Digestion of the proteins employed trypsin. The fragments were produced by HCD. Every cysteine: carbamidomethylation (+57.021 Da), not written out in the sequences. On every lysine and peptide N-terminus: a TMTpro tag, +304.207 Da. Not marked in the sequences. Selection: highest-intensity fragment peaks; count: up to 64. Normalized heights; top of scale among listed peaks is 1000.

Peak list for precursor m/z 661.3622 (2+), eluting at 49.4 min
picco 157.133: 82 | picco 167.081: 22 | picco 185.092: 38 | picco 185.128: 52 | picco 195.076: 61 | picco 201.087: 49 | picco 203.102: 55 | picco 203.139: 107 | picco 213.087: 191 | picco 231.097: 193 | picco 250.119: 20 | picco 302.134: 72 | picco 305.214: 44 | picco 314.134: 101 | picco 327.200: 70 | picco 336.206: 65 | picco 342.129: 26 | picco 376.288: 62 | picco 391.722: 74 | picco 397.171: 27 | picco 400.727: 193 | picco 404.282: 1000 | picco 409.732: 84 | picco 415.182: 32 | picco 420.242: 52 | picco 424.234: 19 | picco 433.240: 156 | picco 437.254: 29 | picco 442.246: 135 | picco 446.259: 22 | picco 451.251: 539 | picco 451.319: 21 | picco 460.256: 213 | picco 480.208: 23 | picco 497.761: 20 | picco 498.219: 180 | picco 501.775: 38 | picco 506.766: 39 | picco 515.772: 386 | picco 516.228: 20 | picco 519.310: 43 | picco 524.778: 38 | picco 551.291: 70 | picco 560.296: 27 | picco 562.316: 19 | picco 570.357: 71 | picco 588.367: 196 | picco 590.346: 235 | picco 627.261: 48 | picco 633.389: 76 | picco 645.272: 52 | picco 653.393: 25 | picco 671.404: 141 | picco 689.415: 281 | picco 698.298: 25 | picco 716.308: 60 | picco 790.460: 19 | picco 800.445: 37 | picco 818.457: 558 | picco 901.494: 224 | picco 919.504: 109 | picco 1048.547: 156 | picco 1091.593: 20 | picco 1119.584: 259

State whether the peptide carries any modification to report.
No.

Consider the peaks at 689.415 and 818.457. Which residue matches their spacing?
It works out to 129.042, which fits glutamate (E) (residue mass 129.043).

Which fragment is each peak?
203.139 (y2+ +LA), 404.282 (b1+ +V), 588.367 (b3+ +PS), 689.415 (b4+ +T), 818.457 (b5+ +E), 919.504 (b6+ +T), 1048.547 (b7+ +E), 1119.584 (b8+ +A), 185.128 (y2-H2O+), 570.357 (b3-H2O+), 671.404 (b4-H2O+), 800.445 (b5-H2O+), 901.494 (b6-H2O+), 376.288 (a1+), 790.460 (a5+), 1091.593 (a8+), 167.081 (int(PS-H2O)), 185.092 (int(PS)), 201.087 (int(EA)), 203.102 (int(TE-CO)), 213.087 (int(TE-H2O)), 231.097 (int(TE)), 302.134 (int(TEA)), 415.182 (int(PSTE)), 516.228 (int(PSTET)), 645.272 (int(PSTETE)), 305.214 (intact tag)

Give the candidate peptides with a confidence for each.
VPSTETEALA (confidence 99%)